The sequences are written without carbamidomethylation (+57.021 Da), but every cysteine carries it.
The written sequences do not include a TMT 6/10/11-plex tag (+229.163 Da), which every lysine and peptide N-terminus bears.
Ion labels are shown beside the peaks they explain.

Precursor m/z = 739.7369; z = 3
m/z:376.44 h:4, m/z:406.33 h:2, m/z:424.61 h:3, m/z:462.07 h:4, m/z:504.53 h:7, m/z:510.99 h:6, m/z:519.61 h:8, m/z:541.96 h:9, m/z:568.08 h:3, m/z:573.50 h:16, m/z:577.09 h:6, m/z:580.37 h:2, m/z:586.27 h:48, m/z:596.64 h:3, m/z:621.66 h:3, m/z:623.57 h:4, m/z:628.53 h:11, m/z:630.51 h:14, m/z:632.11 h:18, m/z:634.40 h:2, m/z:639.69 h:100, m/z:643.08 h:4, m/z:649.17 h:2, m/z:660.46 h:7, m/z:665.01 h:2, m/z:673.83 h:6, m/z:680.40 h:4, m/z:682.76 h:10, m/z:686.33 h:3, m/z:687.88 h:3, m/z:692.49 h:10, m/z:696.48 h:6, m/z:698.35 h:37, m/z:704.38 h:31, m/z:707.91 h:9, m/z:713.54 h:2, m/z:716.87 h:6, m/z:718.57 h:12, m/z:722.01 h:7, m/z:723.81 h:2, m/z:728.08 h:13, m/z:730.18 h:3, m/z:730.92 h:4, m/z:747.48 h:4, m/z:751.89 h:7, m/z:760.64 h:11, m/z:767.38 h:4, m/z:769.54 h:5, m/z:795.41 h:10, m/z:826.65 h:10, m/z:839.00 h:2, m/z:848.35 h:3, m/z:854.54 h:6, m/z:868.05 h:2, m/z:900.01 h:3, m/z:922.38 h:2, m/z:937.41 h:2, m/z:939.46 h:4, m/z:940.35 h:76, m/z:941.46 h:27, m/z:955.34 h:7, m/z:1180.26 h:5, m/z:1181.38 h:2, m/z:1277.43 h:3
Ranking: unknown
Observed mass: 2216.189 Da

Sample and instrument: Sample organism: Homo sapiens. Sample details: run type: fraction series; material: hiPSC-derived pancreatic endocrine cells and adult pancreatic islets (mixed in TMT pool); extract: basic pH reversed-phase peptide fraction. Enzyme used for proteolysis: trypsin. The fragmentation method was CID, and the measurements were made on Orbitrap Fusion. Low-resolution MS/MS; allow 0.5 m/z on fragment masses.